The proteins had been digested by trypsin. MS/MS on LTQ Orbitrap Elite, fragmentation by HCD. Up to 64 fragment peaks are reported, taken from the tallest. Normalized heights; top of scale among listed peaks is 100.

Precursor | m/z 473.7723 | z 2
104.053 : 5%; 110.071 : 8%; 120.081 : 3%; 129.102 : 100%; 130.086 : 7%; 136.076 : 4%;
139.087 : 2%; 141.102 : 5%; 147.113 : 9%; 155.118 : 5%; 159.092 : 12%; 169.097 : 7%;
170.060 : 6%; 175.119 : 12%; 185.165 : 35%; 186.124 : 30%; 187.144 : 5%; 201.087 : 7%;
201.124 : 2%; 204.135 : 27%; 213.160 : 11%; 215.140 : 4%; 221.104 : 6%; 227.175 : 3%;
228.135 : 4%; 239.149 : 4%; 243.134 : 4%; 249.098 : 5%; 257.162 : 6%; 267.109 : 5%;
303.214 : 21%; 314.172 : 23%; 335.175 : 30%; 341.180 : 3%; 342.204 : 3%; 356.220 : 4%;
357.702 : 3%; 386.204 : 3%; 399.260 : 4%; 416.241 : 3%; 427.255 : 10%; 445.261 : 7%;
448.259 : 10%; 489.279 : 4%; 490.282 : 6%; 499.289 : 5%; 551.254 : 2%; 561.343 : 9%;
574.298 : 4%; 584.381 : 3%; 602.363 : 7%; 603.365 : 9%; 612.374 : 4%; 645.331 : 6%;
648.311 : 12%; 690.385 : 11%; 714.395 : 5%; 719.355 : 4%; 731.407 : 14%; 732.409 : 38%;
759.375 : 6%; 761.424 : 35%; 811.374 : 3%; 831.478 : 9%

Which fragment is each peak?
104.05: M immonium; 129.10: y1-H2O+; 130.09: y1-NH3+; 147.11: y1+; 169.10: b2-NH3+; 186.12: b2+; 204.14: y2+; 239.15: b3-H2O+; 257.16: b3+; 314.17: internal-AEL; 335.18: y3+; 356.22: internal-ELI; 386.20: b4+; 427.26: internal-AELI; 445.26: y8++; 448.26: y4+; 499.29: b5+; 561.34: y5+; 584.38: a6+; 612.37: b6+; 690.39: y6+; 761.42: y7+

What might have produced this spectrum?
GKAELIMGK 0.99

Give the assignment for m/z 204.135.
The identity of the m/z 204.135 peak is y2+: the last 2 residues (GK), charge 1+.

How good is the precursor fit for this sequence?
From the calculated m/z, 473.7731, an error of -1.8 ppm follows.